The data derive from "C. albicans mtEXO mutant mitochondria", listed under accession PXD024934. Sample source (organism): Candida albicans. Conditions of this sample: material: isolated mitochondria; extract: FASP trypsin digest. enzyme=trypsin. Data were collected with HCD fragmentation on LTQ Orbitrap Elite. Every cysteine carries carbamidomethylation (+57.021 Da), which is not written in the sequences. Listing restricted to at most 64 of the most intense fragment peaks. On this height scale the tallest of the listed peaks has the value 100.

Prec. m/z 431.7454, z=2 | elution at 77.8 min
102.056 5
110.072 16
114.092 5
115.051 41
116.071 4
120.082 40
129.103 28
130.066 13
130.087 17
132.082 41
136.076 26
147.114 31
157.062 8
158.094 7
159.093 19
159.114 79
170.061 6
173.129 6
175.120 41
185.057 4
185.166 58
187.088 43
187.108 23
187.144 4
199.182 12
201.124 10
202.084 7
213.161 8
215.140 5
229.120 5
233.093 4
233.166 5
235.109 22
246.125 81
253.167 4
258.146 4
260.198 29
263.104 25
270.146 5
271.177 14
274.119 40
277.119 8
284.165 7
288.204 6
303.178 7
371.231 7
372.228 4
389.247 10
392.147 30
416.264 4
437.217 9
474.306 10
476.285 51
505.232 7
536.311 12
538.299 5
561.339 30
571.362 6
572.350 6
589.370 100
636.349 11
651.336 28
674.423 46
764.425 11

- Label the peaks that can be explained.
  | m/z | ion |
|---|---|
| 175.120 | y1 |
| 288.204 | y2 |
| 476.285 | y4 |
| 589.370 | y5 |
| 274.119 | b2 |
| 158.094 | y1-NH3 |
| 271.177 | y2-NH3 |
| 372.228 | y3-NH3 |
| 571.362 | y5-H2O |
| 246.125 | a2 |
| 159.093 | imm(W) |

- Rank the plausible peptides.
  {"SWLSTIR": 0.99}

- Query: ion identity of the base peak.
  The peak at m/z 589.370 is the ion y5, which here means the last 5 residues (LSTIR), charge 1+.